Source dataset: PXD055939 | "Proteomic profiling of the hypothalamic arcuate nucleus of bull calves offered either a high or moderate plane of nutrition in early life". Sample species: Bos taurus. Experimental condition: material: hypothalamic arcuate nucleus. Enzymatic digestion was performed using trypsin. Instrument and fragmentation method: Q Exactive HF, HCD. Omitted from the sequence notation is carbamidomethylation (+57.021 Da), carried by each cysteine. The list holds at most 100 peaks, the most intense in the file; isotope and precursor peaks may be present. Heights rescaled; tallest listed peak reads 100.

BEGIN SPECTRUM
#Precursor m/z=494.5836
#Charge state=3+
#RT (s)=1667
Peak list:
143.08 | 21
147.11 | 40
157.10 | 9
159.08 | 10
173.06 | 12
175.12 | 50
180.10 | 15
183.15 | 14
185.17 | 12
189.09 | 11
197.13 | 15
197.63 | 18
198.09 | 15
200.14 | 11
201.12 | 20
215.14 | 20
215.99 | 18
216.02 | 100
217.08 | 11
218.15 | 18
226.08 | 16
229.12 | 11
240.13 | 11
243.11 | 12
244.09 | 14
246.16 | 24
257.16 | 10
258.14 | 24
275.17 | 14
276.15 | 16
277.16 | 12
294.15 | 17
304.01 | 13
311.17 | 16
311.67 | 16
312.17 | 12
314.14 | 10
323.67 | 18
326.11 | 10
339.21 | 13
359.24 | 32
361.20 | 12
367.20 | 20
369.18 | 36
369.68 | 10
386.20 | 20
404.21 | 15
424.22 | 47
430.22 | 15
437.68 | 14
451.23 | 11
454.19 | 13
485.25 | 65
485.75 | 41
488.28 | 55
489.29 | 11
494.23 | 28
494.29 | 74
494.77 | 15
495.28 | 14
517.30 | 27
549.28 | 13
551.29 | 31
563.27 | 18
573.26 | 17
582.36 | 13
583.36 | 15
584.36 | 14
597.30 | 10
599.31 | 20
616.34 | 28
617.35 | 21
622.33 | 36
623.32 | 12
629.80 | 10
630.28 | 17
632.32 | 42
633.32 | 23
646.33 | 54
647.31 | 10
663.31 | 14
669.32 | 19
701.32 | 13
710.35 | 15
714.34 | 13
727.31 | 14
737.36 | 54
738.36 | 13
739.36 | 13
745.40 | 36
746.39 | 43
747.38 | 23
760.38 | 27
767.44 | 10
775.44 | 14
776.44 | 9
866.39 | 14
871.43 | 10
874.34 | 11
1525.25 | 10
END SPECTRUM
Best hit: PRAPEADEQELAR
Estimated probability: 99%
Competing matches: n/a
Modifications: none
Formula: C61H100N20O23
Calculated monoisotopic mass: 1480.7270 Da
Bond coverage: 8 of 12
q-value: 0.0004
Residues whose order the peaks leave open: P1-E5
Peak annotations:
175.12 y1
246.16 y2
359.24 y3
488.28 y4
616.34 y5
745.40 y6
551.29 b5
276.15 b5 2+
622.33 b6
311.67 b6 2+
737.36 b7
369.18 b7 2+
866.39 b8
599.31 y5-NH3
312.17 b6 2+ M+1
369.68 b7 2+ M+1
489.29 y4 M+1
617.35 y5 M+1
738.36 b7 M+1